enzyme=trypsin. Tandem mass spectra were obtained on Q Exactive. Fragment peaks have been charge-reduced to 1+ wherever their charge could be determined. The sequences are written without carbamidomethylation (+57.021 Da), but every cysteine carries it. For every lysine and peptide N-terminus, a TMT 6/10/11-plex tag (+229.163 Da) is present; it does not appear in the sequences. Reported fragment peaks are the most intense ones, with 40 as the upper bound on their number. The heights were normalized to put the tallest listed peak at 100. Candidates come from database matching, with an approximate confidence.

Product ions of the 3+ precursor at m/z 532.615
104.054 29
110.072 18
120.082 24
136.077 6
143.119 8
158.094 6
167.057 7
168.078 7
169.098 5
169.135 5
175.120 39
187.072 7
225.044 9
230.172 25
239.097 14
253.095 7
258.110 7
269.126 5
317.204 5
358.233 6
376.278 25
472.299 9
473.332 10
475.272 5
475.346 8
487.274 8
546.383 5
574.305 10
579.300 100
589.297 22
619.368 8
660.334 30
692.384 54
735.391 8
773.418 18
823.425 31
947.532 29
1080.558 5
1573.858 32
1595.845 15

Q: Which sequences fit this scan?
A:
#1 SFDLMLADAVER	confident

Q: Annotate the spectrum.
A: [(104.05, "M immonium"), (120.08, "F immonium"), (158.09, "y1-NH3"), (175.12, "y1"), (187.07, "int. AD"), (230.17, "intact tag"), (258.11, "int. ADA"), (317.20, "b1"), (579.30, "b3"), (589.30, "y5"), (660.33, "y6"), (692.38, "b4"), (773.42, "y7"), (823.43, "b5"), (1595.85, "parent")]

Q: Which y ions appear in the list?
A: y1, y5, y6 and y7.

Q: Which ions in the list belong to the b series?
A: b1, b3, b4 and b5.

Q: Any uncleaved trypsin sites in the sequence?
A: Missed sites: 0.